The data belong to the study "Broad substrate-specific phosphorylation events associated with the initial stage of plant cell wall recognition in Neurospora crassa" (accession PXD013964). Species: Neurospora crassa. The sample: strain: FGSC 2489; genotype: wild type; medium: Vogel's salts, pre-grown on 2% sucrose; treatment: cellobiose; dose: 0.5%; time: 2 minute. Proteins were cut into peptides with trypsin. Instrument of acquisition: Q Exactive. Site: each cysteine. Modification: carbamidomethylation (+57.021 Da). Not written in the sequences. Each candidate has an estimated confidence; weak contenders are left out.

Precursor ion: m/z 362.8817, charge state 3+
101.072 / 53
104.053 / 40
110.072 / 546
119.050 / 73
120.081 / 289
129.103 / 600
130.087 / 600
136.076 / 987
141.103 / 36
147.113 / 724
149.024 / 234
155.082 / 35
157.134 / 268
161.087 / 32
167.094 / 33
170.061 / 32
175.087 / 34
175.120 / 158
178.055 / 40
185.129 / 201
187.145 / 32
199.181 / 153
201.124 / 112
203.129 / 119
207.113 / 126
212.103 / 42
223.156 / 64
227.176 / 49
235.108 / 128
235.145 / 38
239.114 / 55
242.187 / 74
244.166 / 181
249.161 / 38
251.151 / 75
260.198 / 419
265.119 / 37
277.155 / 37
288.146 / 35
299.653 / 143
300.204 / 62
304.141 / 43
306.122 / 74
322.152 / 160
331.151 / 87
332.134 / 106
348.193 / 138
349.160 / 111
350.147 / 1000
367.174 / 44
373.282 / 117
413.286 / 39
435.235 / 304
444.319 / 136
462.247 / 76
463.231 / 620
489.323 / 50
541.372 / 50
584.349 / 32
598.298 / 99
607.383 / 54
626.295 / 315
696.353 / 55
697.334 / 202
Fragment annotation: b3-NH3 = 350.147 | Y immonium = 136.076 | y1 = 147.113 | b4-NH3 = 463.231 | y1-H2O = 129.103 | y1-NH3 = 130.087 | H immonium = 110.072 | y2 = 260.198 | b5-NH3 = 626.295 | internal AL-CO = 157.134 | b6-NH3 = 697.334 | internal AL = 185.129 | internal LL-CO = 199.181 | internal LYA = 348.193 | y4 = 444.319 | internal YA = 235.108 | internal YA-CO = 207.113 | y3 = 373.282 | b3-H2O = 349.160 | b4-H2O = 462.247 | internal HL = 251.151 | y2-H2O = 242.187 | internal HL-CO = 223.156 | internal TH = 239.114 | b6-H2O = 696.353 | y5 = 607.383 | a1 = 101.072 | internal LL = 227.176 | b3 = 367.174 | b2-H2O = 212.103 | internal LY-CO = 249.161 | internal LY = 277.155 | b3-H2O++ = 175.087 | y3++ = 187.145
Proposed sequence: QTHLYALLK 0.99
PTMs: none
Elemental formula: C51H83N13O13
Error: -0.1 ppm
Cleavages seen: 6 of 8
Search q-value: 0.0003
From protein: 2,3-bisphosphoglycerate-independent phosphoglycerate mutase (emp-6, Q7S5B2)
Position in protein: 131-139
Neutral mass: 1085.623 Da